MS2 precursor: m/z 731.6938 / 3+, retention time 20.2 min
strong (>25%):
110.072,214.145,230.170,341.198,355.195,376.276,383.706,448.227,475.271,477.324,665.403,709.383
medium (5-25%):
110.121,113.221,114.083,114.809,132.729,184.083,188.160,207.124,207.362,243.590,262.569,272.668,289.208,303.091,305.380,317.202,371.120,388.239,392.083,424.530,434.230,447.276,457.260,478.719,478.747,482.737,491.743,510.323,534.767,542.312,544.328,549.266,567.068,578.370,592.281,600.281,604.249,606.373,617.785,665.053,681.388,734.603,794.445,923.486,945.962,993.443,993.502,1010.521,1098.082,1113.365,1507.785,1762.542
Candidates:
1) [+229.1629]-SASPHGESNSSEESTTK[+229.1629]	very strong, 99%
Mods: a TMT 6/10/11-plex tag on the N-terminus and a TMT 6/10/11-plex tag on K17 | Precursor mass error: -0.1 ppm | Matched intensity: 66% | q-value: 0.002 | Order not shown by the fragments: P4-H5, N9-S10
Matched peaks: y1 at 376.276, y2 at 477.324, y3 at 578.370, y4 at 665.403, y5 at 794.445, y6 at 923.486, y7 at 1010.521, b1 at 317.202, b2 at 388.239, b3 at 475.271, b5 at 709.383, b5(2+) at 355.195, b6(2+) at 383.706, b7(2+) at 448.227, b8(2+) at 491.743, b10(2+) at 592.281, y7-17 at 993.502, b3-18 at 457.260, b8-18(2+) at 482.737, a1 at 289.208, a3 at 447.276, a5 at 681.388, imm(H) at 110.072, cleaved tag at 230.170

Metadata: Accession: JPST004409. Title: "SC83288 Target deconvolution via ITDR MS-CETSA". In terms of species, the sample is from Plasmodium falciparum. Conditions of this sample: run type: fraction series; material: live cells; treatment: SC83288 dose series and vehicle (DMSO); thermal challenge temperature: 37 °C; TMT channels: 10-point SC83288 concentration range and DMSO; fraction: 8. Digestion enzyme: trypsin. Run on Q Exactive, fragmented with HCD.